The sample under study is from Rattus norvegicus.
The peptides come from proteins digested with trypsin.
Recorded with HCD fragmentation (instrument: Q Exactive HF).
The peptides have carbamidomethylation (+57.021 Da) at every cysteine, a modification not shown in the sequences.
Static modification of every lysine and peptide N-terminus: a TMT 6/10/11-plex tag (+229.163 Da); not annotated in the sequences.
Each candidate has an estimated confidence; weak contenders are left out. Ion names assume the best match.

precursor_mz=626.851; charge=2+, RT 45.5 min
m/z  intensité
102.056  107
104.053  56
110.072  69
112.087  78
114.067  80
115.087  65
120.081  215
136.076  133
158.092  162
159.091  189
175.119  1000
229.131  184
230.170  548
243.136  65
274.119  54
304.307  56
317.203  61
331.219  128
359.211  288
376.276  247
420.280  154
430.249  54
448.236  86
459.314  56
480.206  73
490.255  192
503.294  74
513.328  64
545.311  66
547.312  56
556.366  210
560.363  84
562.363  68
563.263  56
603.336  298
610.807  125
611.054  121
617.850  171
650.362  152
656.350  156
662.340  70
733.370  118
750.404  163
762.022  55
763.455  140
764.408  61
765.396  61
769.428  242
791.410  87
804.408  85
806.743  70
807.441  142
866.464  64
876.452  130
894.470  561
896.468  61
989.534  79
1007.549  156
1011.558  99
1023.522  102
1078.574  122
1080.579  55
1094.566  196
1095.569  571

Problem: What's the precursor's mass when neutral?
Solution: The value is 1251.687 Da, the product of (m/z − 1.00728) and 2.

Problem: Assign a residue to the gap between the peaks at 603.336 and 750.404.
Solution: The gap comes to 147.068. The residue that fits is phenylalanine (F), residue mass 147.068.

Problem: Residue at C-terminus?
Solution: It is arginine (R).

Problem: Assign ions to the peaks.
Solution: 175.12 [y1], 503.29 [y5], 650.36 [y6], 763.46 [y7], 359.21 [b1], 490.26 [b2], 603.34 [b3], 750.40 [b4], 807.44 [b5], 894.47 [b6], 1007.55 [b7], 1078.57 [b8], 158.09 [y1-NH3], 229.13 [y2-NH3], 876.45 [b6-H2O], 989.53 [b7-H2O], 331.22 [a1], 866.46 [a6], 617.85 [precursor-H2O^2], 102.06 [E immonium], 104.05 [M immonium], 112.09 [R-NH3 immonium], 120.08 [F immonium], 230.17 [cleaved tag]

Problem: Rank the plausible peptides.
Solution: EMLFGSLAR 99%

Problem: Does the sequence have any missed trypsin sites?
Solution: None present.

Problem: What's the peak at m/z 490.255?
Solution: At m/z 490.255 the ion is b2, which denotes the first 2 residues (EM), charge 1+.

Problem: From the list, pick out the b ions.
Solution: b1, b2, b3, b4, b5, b6, b7 and b8.

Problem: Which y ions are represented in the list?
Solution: y1, y5, y6 and y7.